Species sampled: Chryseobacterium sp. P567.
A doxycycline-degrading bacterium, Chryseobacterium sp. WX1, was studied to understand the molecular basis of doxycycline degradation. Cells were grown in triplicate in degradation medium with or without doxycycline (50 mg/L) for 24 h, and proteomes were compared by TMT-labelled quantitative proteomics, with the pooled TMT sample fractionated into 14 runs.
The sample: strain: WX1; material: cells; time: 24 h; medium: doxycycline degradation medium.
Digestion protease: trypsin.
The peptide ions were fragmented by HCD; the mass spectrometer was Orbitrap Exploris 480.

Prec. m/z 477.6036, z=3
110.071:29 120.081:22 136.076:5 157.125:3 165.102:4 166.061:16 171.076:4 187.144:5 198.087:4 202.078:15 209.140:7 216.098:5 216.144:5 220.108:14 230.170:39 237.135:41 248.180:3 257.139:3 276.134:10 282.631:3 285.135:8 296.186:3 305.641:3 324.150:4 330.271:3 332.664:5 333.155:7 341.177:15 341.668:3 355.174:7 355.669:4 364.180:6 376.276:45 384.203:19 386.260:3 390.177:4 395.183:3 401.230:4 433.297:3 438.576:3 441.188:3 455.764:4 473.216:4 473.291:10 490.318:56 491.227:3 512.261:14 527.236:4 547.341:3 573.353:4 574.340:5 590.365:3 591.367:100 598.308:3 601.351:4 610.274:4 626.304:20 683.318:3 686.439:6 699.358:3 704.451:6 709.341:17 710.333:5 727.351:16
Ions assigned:
* 376.276 = y1 +K(tmt)
* 490.318 = y2 +N
* 591.367 = y3 +T
* 296.186 = y3^2+
* 704.451 = y4 +L
* 237.135 = b2 +VH
* 384.203 = b3 +F
* 512.261 = b4 +Q
* 626.304 = b5 +N
* 727.351 = b6 +T
* 364.180 = b6^2+
* 473.291 = y2-17
* 573.353 = y3-18
* 574.340 = y3-17
* 686.439 = y4-18
* 709.341 = b6-18
* 355.174 = b6-18^2+
* 355.669 = b6-17^2+
* 209.140 = a2
* 598.308 = a5
* 699.358 = a6
* 198.087 = NT-18 internal
* 216.098 = NT internal
* 257.139 = HF-28 internal
* 276.134 = FQ internal
* 285.135 = HF internal
* 390.177 = FQN internal
* 491.227 = FQNT internal
* 527.236 = HFQN internal
* 110.071 = imm. H
* 120.081 = imm. F
* 230.170 = cleaved tag
Candidates, best first:
1. VHFQNTLTNK(tmt) 0.99
Mods: a TMT 6/10/11-plex tag on K10; Formula: C61[13C]4H104N17[15N]O18; Calculated monoisotopic mass: 1429.7881 Da; Explained intensity: 76%; Bonds covered: 8 of 9; Protein: Porin (EU348_17220, A0A411DR30); Measured neutral mass: 1429.789 Da